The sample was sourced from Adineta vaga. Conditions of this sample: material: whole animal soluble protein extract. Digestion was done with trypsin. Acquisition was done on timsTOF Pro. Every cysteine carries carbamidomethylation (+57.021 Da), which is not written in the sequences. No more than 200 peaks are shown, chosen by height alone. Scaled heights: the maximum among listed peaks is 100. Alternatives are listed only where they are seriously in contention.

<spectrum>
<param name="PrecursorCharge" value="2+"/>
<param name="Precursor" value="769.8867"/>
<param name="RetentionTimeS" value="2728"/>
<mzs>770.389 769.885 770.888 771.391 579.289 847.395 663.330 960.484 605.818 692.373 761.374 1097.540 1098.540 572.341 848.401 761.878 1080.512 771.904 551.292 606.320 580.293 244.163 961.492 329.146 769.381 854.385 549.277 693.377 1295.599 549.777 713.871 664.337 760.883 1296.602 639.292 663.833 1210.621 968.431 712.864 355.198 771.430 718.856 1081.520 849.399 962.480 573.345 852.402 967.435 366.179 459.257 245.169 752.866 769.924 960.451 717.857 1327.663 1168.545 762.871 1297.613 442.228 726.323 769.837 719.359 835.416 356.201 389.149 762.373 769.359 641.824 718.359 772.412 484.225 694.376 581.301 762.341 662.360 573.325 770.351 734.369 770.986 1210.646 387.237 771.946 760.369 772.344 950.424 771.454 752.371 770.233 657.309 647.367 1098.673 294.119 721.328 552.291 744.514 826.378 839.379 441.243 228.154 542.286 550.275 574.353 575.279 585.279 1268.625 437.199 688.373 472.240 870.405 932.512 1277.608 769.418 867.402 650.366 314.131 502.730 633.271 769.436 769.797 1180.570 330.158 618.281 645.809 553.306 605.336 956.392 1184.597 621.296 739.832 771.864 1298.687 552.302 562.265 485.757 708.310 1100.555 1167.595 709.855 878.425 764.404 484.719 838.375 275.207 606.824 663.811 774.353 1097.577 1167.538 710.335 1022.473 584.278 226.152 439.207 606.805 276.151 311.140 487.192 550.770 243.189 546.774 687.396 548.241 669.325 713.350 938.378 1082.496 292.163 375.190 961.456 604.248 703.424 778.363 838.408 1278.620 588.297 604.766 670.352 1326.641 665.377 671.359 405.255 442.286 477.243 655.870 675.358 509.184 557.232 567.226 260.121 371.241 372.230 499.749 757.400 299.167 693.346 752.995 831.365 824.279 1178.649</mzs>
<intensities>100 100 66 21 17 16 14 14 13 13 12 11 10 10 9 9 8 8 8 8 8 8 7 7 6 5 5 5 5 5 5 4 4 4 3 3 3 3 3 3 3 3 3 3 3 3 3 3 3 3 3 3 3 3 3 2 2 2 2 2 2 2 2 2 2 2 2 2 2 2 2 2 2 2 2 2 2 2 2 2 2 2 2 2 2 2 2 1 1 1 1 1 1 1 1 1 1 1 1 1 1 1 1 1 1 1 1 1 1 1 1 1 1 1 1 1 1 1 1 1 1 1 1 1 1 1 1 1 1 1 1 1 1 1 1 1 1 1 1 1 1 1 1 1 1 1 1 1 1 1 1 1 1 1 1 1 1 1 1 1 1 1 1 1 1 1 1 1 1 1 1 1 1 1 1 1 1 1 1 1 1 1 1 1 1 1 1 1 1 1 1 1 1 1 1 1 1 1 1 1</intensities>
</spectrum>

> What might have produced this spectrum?
NVDLHICDLSQPK
P(correct): 99%
Could also be: none in contention

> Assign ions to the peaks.
244.16 [y2] | 372.23 [y3] | 459.26 [y4] | 572.34 [y5] | 847.40 [y7] | 960.48 [y8] | 1097.54 [y9] | 549.28 [y9 2+] | 1210.62 [y10] | 605.82 [y10 2+] | 663.33 [y11 2+] | 712.86 [y12 2+] | 329.15 [b3] | 442.23 [b4] | 579.29 [b5] | 692.37 [b6] | 852.40 [b7] | 967.44 [b8] | 484.23 [b8 2+] | 1080.51 [b9] | 1167.54 [b10] | 584.28 [b10 2+] | 1295.60 [b11] | 355.20 [y3-NH3] | 441.24 [y4-H2O] | 311.14 [b3-H2O] | 562.27 [b5-NH3] | 575.28 [b10-H2O 2+] | 1277.61 [b11-H2O] | 639.29 [b11-H2O 2+] | 551.29 [a5] | 760.88 [prec-H2O 2+] | 761.37 [prec-NH3 2+] | 769.89 [prec 2+] | 366.18 [DLH internal] | 389.15 [ICD internal] | 245.17 [y2 iso1] | 549.78 [y9 2+ iso1] | 550.28 [y9 2+ iso2] | 552.29 [a5 iso1] | 573.35 [y5 iso1] | 574.35 [y5 iso2] | 580.29 [b5 iso1] | 581.30 [b5 iso2] | 606.32 [y10 2+ iso1] | 606.82 [y10 2+ iso2] | 663.83 [y11 2+ iso1] | 664.34 [y11 2+ iso2] | 693.38 [b6 iso1] | 694.38 [b6 iso2] | 761.88 [prec-NH3 2+ iso1] | 762.37 [prec-NH3 2+ iso2] | 762.87 [prec-NH3 2+ iso3] | 848.40 [y7 iso1] | 849.40 [y7 iso2] | 961.49 [y8 iso1] | 968.43 [b8 iso1] | 1081.52 [b9 iso1] | 1098.54 [y9 iso1] | 1278.62 [b11-H2O iso1] | 1296.60 [b11 iso1] | 1297.61 [b11 iso2]

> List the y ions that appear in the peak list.
y2, y3, y4, y5, y7, y8, y9, y10, y11 and y12.